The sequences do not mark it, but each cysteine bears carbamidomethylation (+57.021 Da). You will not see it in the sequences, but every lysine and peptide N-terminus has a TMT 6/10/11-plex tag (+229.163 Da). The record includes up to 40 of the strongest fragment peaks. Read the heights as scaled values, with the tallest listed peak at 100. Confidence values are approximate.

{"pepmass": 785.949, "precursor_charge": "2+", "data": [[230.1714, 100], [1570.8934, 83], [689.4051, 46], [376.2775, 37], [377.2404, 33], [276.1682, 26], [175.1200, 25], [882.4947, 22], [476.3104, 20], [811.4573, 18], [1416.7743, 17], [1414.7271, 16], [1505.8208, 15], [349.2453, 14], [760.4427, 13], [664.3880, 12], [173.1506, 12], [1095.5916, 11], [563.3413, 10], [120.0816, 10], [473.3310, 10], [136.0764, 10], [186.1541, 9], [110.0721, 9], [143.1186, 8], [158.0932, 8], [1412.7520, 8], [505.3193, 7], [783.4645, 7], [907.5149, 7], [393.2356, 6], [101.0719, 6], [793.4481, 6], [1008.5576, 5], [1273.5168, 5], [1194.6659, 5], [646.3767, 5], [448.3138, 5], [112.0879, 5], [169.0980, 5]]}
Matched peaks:
376.2775 y1
505.3193 y2
689.4051 y4
760.4427 y5
907.5149 y6
1008.5576 y7
1095.5916 y8
1194.6659 y9
377.2404 b1
476.3104 b2
563.3413 b3
664.3880 b4
811.4573 b5
882.4947 b6
646.3767 b4-H2O
793.4481 b5-H2O
349.2453 a1
448.3138 a2
783.4645 a5
1570.8934 precursor
169.0980 internal AP
120.0816 immonium F
230.1714 tag ion
Possible peptides:
1. FVSTFAPSEK - 0.99
PTMs: only the fixed ones
Intensity explained: 71%
Backbone bonds with an ion: 8 of 9
Source protein: Ubiquinol-cytochrome c reductase iron-sulfur subunit (qcrA, Q0K6A5)
Residues: 36-45
Organism: Cupriavidus necator
Neutral mass: 1569.883 Da
Order not fixed by the main ion series: P7-S8

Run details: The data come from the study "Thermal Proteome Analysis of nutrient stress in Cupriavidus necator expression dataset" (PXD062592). Source species: Cupriavidus necator H16. Digested with trypsin. Measurements were performed with Q Exactive as the instrument. Note that fragments of known charge are reported as if singly charged.